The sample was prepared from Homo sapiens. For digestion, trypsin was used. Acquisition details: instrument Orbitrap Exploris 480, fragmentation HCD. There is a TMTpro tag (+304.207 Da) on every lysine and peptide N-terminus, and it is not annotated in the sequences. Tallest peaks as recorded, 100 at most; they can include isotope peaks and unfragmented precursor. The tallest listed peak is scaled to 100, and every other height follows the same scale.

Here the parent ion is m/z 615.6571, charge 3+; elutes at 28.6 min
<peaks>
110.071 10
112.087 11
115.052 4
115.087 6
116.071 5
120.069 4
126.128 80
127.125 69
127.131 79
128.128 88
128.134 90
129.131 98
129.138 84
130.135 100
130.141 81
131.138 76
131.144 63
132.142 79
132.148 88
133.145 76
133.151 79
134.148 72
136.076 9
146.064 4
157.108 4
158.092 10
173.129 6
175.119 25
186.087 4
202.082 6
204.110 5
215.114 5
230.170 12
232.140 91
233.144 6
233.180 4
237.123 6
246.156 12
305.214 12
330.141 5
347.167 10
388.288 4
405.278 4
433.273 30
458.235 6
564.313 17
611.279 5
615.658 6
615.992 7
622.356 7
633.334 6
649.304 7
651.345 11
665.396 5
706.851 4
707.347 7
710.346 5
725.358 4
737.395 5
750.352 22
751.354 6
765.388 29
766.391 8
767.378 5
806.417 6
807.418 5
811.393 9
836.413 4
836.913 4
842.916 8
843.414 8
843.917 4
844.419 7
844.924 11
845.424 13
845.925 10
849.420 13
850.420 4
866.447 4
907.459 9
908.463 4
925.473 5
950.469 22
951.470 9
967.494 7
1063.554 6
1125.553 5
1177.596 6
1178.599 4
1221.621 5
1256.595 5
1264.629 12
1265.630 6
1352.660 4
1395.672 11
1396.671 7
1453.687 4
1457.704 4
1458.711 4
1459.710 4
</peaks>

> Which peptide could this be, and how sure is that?
QMSNITVTYRDGR (confidence 0.99)

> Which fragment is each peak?
112.09 is immonium R-NH3, 126.13 is reporter ion, 127.13 is reporter ion, 127.13 is reporter ion, 128.13 is reporter ion, 128.13 is reporter ion, 129.13 is reporter ion, 129.14 is reporter ion, 130.14 is reporter ion, 130.14 is reporter ion, 131.14 is reporter ion, 131.14 is reporter ion, 132.14 is reporter ion, 132.15 is reporter ion, 133.15 is reporter ion, 133.15 is reporter ion, 134.15 is reporter ion, 136.08 is immonium Y, 157.11 is y1-H2O, 158.09 is y1-NH3, 175.12 is y1, 202.08 is int SN, 215.11 is y2-NH3, 232.14 is y2, 233.14 is y2 isotope, 305.21 is tag ion, 330.14 is y3-NH3, 347.17 is y3, 405.28 is a1, 433.27 is b1, 564.31 is b2, 615.66 is prec+++, 615.99 is prec+++ isotope, 633.33 is b3-H2O, 649.30 is y5-NH3, 651.35 is b3, 706.85 is y12++, 707.35 is y12++ isotope, 737.40 is a4, 750.35 is y6-NH3, 751.35 is y6-NH3 isotope, 765.39 is b4, 766.39 is b4 isotope, 767.38 is y6, 849.42 is y7-NH3, 850.42 is y7-NH3 isotope, 866.45 is y7, 950.47 is y8-NH3, 951.47 is y8-NH3 isotope, 967.49 is y8, 1063.55 is y9-NH3, 1177.60 is y10-NH3, 1178.60 is y10-NH3 isotope, 1264.63 is y11-NH3, 1265.63 is y11-NH3 isotope, 1395.67 is y12-NH3, 1396.67 is y12-NH3 isotope

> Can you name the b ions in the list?
b1, b2, b3 and b4.

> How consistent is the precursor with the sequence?
The calculated m/z equals 615.6585; accordingly, the error equals -2.2 ppm.

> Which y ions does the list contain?
y1, y2, y3, y6, y7, y8 and y12.